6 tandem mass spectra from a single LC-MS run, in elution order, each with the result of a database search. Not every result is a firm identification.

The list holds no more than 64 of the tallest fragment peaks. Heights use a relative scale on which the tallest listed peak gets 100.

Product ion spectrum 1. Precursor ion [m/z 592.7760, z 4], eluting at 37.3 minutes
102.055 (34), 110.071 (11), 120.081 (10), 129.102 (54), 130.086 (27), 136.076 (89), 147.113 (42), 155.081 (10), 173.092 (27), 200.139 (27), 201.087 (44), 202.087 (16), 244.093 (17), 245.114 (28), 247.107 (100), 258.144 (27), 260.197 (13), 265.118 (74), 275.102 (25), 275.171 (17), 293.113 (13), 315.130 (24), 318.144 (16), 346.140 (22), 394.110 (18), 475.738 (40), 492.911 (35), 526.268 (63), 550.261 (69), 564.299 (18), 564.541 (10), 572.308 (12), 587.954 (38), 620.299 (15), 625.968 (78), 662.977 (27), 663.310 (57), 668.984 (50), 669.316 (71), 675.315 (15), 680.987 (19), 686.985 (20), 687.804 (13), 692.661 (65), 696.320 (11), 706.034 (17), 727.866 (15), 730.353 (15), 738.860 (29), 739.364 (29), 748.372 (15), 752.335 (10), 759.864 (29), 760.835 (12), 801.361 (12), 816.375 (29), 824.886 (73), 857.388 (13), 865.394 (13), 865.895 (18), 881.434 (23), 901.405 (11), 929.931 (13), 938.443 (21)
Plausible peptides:
* EYAENIGDGRSPEFRENEQK	90%
Intensity explained: 64%
Cleavages seen: 9 of 19
Organism: Homo sapiens
Order not shown by the fragments: E1-Y2, G7-D8, G9-E13, F14-E18
Ions assigned: 136.076 [imm Y] | 625.968 [y16³⁺] | 265.118 [a2] | 824.886 [y14²⁺] | 669.316 [y17³⁺ M+1] | 550.261 [y14³⁺] | 692.661 [y18³⁺] | 129.102 [y1-H2O] | 668.984 [y17³⁺] | 201.087 [int AE] | 147.113 [y1] | 475.738 [y7²⁺] | 587.954 [y15³⁺] | 492.911 [y12³⁺] | 102.055 [a1] | 738.860 [y12²⁺] | 739.364 [y12²⁺ M+1] | 816.375 [y14-NH3²⁺] | 173.092 [int AE-CO] | 130.086 [y1-NH3] | 258.144 [y2-NH3] | 275.102 [b2-H2O] | 315.130 [int AEN] | 881.434 [y15²⁺] | 346.140 [b3-H2O] | 938.443 [y16²⁺] | 275.171 [y2] | 244.093 [int EN] | 730.353 [y12-NH3²⁺] | 293.113 [b2] | 929.931 [y16-NH3²⁺] | 120.081 [imm F]

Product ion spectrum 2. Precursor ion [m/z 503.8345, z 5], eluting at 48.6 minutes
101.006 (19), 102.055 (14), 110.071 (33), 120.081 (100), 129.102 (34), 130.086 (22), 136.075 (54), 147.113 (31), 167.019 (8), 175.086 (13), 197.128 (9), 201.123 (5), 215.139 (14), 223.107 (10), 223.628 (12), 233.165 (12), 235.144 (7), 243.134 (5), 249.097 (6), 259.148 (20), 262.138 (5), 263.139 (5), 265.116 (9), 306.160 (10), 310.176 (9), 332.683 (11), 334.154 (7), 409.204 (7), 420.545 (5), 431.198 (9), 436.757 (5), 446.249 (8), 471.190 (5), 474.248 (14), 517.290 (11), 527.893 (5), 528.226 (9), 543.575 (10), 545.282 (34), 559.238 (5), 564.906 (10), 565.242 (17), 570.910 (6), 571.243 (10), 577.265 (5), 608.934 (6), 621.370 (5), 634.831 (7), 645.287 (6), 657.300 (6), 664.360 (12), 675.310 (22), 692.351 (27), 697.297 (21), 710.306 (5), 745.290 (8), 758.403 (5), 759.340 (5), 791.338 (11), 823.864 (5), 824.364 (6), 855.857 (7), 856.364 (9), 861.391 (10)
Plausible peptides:
* PRGYAFIEYEHERDM[+15.9949]HSAYK	90%
Intensity explained: 60%
Cleavages seen: 8 of 19
Organism: Homo sapiens
Order not shown by the fragments: P1-Y4, Y9-E10, H11-A18
Ions assigned: 120.081 [imm F] | 136.075 [imm Y] | 129.102 [y1-H2O] | 545.282 [b5] | 110.071 [imm H] | 147.113 [y1] | 692.351 [b6] | 130.086 [y1-NH3] | 102.055 [imm E] | 474.248 [b4] | 215.139 [int IE-CO] | 664.360 [a6] | 517.290 [a5] | 791.338 [y12²⁺] | 571.243 [y13³⁺ M+1] | 310.176 [y2] | 856.364 [y13²⁺ M+1] | 528.226 [y12³⁺ M+1] | 446.249 [a4] | 855.857 [y13²⁺] | 824.364 [y13-CH4SO²⁺ M+1] | 645.287 [y10²⁺] | 570.910 [y13³⁺] | 527.893 [y12³⁺] | 759.340 [y12-CH4SO²⁺] | 243.134 [int IE] | 823.864 [y13-CH4SO²⁺]

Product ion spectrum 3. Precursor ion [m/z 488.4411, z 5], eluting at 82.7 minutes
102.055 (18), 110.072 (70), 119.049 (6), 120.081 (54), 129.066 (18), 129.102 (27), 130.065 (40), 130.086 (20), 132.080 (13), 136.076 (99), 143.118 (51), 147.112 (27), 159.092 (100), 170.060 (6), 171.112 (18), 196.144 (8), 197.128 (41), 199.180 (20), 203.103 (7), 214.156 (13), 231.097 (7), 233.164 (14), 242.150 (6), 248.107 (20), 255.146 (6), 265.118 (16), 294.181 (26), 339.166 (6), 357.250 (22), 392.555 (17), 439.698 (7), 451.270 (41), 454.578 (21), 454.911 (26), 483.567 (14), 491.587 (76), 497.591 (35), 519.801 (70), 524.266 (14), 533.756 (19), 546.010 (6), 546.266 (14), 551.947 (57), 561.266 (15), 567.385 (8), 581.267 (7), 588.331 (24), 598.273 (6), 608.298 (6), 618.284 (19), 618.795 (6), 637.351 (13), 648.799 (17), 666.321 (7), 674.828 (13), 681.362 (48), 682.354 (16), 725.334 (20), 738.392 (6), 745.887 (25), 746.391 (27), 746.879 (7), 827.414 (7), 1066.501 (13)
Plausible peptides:
* QIDQNWYEGEHHGRVGIFPR	90%
Intensity explained: 56%
Cleavages seen: 7 of 19
Organism: Homo sapiens
Order not shown by the fragments: Q1-I2, D3-W6, G9-E10, G13-R20
Ions assigned: 159.092 [imm W] | 136.076 [imm Y] | 519.801 [y9²⁺] | 110.072 [imm H] | 551.947 [y14³⁺] | 120.081 [imm F] | 143.118 [int GI-CO] | 681.362 [y12²⁺] | 451.270 [y8²⁺] | 497.591 [y13³⁺] | 746.391 [y13²⁺ M+1] | 454.911 [y12³⁺ M+1] | 745.887 [y13²⁺] | 588.331 [y10²⁺] | 454.578 [y12³⁺] | 102.055 [imm E] | 171.112 [int GI] | 392.555 [y10³⁺] | 214.156 [a2] | 827.414 [y14²⁺] | 581.267 [b5-H2O] | 255.146 [y2-NH3] | 339.166 [b3-H2O] | 242.150 [b2]

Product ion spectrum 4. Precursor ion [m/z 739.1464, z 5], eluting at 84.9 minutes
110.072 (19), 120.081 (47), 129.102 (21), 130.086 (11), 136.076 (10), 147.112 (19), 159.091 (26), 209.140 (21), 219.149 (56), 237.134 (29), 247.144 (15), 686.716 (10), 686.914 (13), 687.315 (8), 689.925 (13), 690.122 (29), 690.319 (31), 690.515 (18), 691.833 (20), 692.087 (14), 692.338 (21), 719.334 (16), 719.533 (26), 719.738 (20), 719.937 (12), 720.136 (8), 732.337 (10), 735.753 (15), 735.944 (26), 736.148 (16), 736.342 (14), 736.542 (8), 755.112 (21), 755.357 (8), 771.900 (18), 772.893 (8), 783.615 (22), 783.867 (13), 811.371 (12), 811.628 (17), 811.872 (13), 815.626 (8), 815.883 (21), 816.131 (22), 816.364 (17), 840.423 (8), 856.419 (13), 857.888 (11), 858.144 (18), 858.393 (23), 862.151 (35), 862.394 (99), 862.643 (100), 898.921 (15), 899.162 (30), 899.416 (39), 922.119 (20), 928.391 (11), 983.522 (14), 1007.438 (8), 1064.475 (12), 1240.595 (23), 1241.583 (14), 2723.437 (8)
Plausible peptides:
* VFWENHDPTQGMRQGNDHGTQYRSAIYPTSAK	60%
Ions assigned: 219.149 [a2] | 120.081 [imm F] | 719.533 [y31⁵⁺ M+1] | 159.091 [imm W] | 129.102 [y1-H2O] | 719.738 [y31⁵⁺ M+2] | 922.119 [y25³⁺] | 147.112 [y1] | 110.072 [imm H] | 771.900 [y14²⁺] | 719.334 [y31⁵⁺] | 247.144 [b2] | 719.937 [y31⁵⁺ M+3] | 130.086 [y1-NH3] | 928.391 [b7] | 136.076 [imm Y] | 1007.438 [b8-H2O] | 840.423 [y15²⁺]

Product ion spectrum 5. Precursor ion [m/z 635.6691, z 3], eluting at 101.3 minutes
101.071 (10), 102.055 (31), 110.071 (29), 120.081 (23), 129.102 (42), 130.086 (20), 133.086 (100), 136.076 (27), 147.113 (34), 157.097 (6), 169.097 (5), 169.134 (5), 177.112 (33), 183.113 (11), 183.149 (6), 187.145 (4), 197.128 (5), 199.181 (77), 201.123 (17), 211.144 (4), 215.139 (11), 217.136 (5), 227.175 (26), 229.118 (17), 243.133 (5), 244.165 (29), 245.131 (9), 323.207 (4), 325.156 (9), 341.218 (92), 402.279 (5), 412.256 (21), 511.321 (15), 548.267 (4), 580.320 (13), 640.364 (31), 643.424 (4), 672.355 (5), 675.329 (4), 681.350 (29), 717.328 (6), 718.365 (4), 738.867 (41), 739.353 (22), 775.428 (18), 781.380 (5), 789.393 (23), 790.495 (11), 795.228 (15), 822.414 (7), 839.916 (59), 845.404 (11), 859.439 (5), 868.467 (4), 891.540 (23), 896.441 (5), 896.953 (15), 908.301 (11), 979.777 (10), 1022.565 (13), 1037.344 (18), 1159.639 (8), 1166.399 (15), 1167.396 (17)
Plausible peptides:
* LLTTN[+0.9840]SDHMTFLQRVK	99%
Intensity explained: 42%
Cleavages seen: 12 of 15
Order not shown by the fragments: S6-D7, L12-Q13, R14-V15
Ions assigned: 199.181 [a2] | 839.916 [y14²⁺] | 129.102 [y1-H2O] | 738.867 [y12²⁺] | 147.113 [y1] | 681.350 [y11²⁺] | 110.071 [imm H] | 227.175 [b2] | 120.081 [imm F] | 891.540 [y7] | 789.393 [y13²⁺] | 130.086 [y1-NH3] | 580.320 [y9²⁺] | 1022.565 [y8] | 790.495 [y6] | 101.071 [imm Q] | 1159.639 [y9] | 672.355 [y11-H2O²⁺] | 402.279 [y3] | 896.441 [y15²⁺] | 643.424 [y5]

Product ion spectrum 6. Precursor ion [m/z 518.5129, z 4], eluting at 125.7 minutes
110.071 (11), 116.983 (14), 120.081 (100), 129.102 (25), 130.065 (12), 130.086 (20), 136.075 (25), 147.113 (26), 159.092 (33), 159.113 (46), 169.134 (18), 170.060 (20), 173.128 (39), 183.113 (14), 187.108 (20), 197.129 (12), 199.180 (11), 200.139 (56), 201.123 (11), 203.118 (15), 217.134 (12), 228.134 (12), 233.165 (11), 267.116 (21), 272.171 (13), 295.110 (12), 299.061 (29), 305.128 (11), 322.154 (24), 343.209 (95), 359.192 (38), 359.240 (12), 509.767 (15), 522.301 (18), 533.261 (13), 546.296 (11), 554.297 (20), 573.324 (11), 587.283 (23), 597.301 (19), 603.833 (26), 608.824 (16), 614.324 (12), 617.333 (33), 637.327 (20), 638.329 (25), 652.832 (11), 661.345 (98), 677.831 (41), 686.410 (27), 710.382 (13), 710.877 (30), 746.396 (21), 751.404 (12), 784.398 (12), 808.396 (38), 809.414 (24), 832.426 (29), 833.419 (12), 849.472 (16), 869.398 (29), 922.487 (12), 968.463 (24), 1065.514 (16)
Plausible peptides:
* M[+15.9949]FLGDAVDVFETRRAEAK	90%
Intensity explained: 34%
Cleavages seen: 8 of 17
Organism: Homo sapiens
Order not shown by the fragments: M1-F2, G4-D5, F10-A17
Ions assigned: 120.081 [imm F] | 661.345 [y11²⁺] | 200.139 [y2-H2O] | 710.877 [y12²⁺] | 832.426 [y15²⁺] | 147.113 [y1] | 603.833 [y10²⁺] | 129.102 [y1-H2O] | 587.283 [b6-CH4SO] | 267.116 [a2] | 746.396 [y13²⁺] | 130.086 [y1-NH3] | 554.297 [y9²⁺] | 295.110 [b2] | 201.123 [y2-NH3] | 652.832 [y11-NH3²⁺]

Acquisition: Sampled organism(s): Homo sapiens. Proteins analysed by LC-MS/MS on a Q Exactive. Sample details: method: Q Exactive, LC-MS/MS. Digested with trypsin. Fragmented by HCD.